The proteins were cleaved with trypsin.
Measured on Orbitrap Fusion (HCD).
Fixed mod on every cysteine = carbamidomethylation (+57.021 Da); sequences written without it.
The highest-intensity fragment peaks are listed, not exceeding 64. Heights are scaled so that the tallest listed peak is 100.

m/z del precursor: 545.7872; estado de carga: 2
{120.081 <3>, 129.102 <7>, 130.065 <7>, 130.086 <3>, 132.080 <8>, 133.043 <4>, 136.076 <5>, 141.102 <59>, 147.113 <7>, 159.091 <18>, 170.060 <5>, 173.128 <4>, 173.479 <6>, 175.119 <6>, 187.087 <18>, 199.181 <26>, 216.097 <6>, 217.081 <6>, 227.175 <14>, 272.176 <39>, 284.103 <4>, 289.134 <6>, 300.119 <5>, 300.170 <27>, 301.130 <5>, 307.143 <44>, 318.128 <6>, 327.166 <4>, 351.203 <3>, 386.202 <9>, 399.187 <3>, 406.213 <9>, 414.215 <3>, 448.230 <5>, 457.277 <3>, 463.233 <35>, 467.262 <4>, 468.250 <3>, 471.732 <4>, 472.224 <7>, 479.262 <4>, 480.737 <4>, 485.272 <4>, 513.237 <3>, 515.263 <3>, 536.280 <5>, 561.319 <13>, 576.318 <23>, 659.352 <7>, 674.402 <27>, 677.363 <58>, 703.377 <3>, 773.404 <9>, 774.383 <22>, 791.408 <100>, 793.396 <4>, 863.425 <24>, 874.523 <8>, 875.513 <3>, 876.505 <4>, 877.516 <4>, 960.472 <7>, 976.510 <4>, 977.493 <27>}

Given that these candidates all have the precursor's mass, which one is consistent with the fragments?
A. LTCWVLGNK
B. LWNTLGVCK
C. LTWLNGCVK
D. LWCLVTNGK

Option: B; peptide: LWNTLGVCK. b and y ions matched in the spectrum: 3 for A, 11 for B, 4 for C and 5 for D.

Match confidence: 99%
Labelled peaks:
mz,ion
147.113,y1
307.143,y2
406.213,y3
463.233,y4
576.318,y5
677.363,y6
791.408,y7
977.493,y8
300.170,b2
414.215,b3
515.263,b4
129.102,y1-H2O
130.086,y1-NH3
289.134,y2-H2O
659.352,y6-H2O
773.404,y7-H2O
774.383,y7-NH3
960.472,y8-NH3
480.737,y8-NH3 2+
272.176,a2
216.097,int(NT)
301.130,int(WN)
386.202,int(NTLG)
133.043,immonium C(cam)
159.091,immonium W
Probably mixed in: LLADPTGAFGK [z=2] - b2 227.175, y3 351.203, y5 479.262, y9 863.425, y10 976.510